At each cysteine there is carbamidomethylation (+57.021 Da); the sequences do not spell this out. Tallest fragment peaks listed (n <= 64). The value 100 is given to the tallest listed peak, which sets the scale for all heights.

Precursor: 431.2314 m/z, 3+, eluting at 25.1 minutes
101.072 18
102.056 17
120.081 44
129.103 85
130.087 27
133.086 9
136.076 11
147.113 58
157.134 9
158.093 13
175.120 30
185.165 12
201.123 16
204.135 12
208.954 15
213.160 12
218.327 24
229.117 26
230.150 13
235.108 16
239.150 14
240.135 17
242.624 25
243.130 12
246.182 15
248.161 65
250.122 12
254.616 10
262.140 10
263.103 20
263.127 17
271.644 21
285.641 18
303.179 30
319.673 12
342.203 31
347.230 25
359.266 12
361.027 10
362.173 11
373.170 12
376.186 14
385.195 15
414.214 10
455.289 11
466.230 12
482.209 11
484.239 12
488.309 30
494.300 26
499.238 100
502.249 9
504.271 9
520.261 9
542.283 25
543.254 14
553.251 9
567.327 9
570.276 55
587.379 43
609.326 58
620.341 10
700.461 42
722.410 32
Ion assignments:
- 120.081: imm F
- 129.103: y1-18
- 130.087: y1-17
- 147.113: y1
- 230.150: y2-18
- 248.161: y2
- 250.122: b4^2
- 285.641: b5^2
- 347.230: y3
- 362.173: int DFV
- 376.186: int LDF
- 385.195: b3
- 482.209: b4-17
- 494.300: y4
- 499.238: b4
- 542.283: a5
- 553.251: b5-17
- 570.276: b5
- 609.326: y5
- 722.410: y6
Likeliest peptide: NRNNALDFVTK
Certainty: 99%
Close rivals: nothing close
Modified residues: none; Precursor mass error: +3.3 ppm; Explained intensity: 49%; Backbone bonds with an ion: 8 of 10; Taxon: Homo sapiens; Measured neutral mass: 1290.672 Da; Residues whose order the peaks leave open: N1-N3

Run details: The sample was prepared from Homo sapiens. The study characterises the protein composition of HDL particles isolated from plasma of non-diabetic hemodialysis patients and compares it with HDL from healthy potential kidney donors. Label-free quantification identifies HDL proteins that are more or less abundant in hemodialysis patients. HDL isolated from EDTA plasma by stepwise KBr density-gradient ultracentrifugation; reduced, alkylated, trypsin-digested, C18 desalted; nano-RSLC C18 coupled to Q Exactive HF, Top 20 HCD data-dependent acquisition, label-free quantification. Recorded for this sample: material: HDL from plasma; clinical group: healthy control (potential kidney donor). The proteins had been digested by trypsin.